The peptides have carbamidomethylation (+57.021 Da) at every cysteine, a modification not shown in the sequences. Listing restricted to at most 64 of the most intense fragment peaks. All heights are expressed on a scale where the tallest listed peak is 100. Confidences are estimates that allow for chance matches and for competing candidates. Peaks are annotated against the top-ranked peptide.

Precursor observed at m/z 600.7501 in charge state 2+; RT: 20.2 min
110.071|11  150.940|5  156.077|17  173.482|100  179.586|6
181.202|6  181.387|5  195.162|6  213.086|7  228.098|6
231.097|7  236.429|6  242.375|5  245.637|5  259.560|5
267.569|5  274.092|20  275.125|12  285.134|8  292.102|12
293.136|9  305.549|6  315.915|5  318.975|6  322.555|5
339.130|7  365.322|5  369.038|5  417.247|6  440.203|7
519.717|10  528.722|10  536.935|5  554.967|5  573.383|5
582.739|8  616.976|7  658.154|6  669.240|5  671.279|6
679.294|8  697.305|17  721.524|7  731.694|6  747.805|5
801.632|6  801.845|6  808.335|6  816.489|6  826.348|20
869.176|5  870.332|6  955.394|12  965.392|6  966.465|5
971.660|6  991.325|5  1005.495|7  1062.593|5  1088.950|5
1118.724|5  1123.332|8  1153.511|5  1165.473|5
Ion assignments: 110.071 immonium H; 156.077 y1+; 228.098 b3-H2O+; 275.125 y2-H2O+; 293.136 y2+; 440.203 y3+; 519.717 y8-H2O++; 528.722 y8++; 679.294 y5-H2O+; 697.305 y5+; 808.335 y6-H2O+; 826.348 y6+; 955.394 y7+
Proposed peptides:
- GSTEEEQFHH, almost certain, 99%
Elemental formula: C50H69N15O20; Monoisotopic mass: 1199.4843 Da; Share of listed intensity explained: 26%; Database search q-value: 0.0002; Order not fixed by the main ion series: G1-S2, E6-Q7

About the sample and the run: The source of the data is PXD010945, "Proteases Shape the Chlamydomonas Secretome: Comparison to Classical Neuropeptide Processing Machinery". Sample organism: Chlamydomonas reinhardtii. Sample conditions: material: soluble secretome of mating gametes; extract: SDS-PAGE gel slice, tryptic digest. The sample was digested using trypsin. Instrument used: Orbitrap Fusion. Fragmentation used: HCD.